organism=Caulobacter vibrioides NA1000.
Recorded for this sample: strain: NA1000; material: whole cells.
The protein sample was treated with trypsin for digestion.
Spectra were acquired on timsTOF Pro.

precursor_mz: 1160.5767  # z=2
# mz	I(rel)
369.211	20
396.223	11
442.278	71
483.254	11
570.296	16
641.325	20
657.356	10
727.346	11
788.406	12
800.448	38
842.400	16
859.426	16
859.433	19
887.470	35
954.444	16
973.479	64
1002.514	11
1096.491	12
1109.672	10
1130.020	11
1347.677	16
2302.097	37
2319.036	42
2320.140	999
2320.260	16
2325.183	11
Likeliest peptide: SPLANSAFANPTFDSPFNPGLR
Certainty: 99%
Mods: none; Calculated mass: 2319.1284 Da; Precursor mass error: +4.5 ppm; Matched intensity: 88%; Cleavages seen: 11 of 21; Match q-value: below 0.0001; Precursor neutral mass: 2319.139 Da; Order not fixed by the main ion series: S1-A4, P11-F13, P16-N18, P19-R22
Peak assignments: b4+ = 369.211; internal PLAN = 396.223; y4+ = 442.278; b5+ = 483.254; b6+ = 570.296; b7+ = 641.325; b8+ = 788.406; y7+ = 800.448; b9-NH3+ = 842.400; b9+ = 859.433; y8+ = 887.470; b10+ = 973.479; y9+ = 1002.514; y12+ = 1347.677; p+ = 2320.140